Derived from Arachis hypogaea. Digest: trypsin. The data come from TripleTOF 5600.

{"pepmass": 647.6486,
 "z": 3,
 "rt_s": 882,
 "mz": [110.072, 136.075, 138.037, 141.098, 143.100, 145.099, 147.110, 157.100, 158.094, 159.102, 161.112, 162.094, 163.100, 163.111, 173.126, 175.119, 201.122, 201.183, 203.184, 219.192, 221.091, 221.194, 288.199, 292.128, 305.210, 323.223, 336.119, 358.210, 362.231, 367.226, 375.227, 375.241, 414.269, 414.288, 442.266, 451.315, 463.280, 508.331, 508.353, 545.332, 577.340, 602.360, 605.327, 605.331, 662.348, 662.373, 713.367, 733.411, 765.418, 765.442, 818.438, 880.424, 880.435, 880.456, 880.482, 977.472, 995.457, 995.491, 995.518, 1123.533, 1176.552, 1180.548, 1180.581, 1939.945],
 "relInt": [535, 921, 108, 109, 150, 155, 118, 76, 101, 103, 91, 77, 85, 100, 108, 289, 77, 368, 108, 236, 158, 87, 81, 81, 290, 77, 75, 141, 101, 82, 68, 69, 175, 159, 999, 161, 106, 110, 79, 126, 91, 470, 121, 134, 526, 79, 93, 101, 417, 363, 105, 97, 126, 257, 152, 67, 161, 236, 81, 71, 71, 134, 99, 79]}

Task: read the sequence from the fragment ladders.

With a charge of 3+, the precursor at m/z 647.6486 amounts to 1939.924 Da as a neutral molecule.

y series from the C-terminal end, starting value H2O + H+ (19.018):
y1 175.119: +156.101 = R
y2 288.199: +113.080 = L/I
y3 375.241: +87.042 = S
y5 545.332: +170.091 = a gap that could be A + V, or G + L/I
y6 602.360: +57.028 = G
y7 765.418: +163.058 = Y
y8 880.456: +115.038 = D
y9 995.491: +115.035 = perhaps D
y10 1123.533: +128.042 = Q
y11 1180.548: +57.015 = G
Going from the last y ion to the whole peptide (MH+): 760.38 = a gap, left open

b ladder, starting at 1.007 for a proton, read from the N-terminus:
b1 442.266: +441.259 = H with the terminal +304.21
b2 605.331: +163.065 = Y
b3 662.348: +57.017 = G
b? 818.438: +156.090 = a gap that could be R, or G + V
b? 1176.552: +358.114 = a gap, left open

Between the cleavages of b 662.348 and y 1180.548, by the precursor mass: 99.04 = V

Reading, N- to C-terminus: [iTRAQ8plex]-HYGVGQ{115.035}DYG{170.091}SLR (unresolved stretches are given as masses). Mass does not tell L from I, so L stands for either.

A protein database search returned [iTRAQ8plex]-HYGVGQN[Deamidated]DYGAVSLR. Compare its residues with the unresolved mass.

115.035: N[Deamidated], 115.027 by calculation
170.091: AV, 170.106 by calculation
Its calculated mass is 1939.969 Da, and the precursor gives 1939.924.

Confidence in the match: 95%
Annotation:
imm. H 110.072
imm. Y 136.075
y1-NH3 158.094
internal-SL-CO 173.126
y1 175.119
internal-SL 201.122
internal-YG 221.091
y2 288.199
internal-YGA 292.128
whole tag 305.210
internal-DYG 336.119
y3-NH3 358.210
y3 375.241
a1 414.269
b1 442.266
y5 545.332
a2 577.340
y6 602.360
b2 605.331
b3 662.348
y7 765.418
b5 818.438
y8 880.456
y9-H2O 977.472
y9 995.491
y10 1123.533
b8 1176.552
y11 1180.548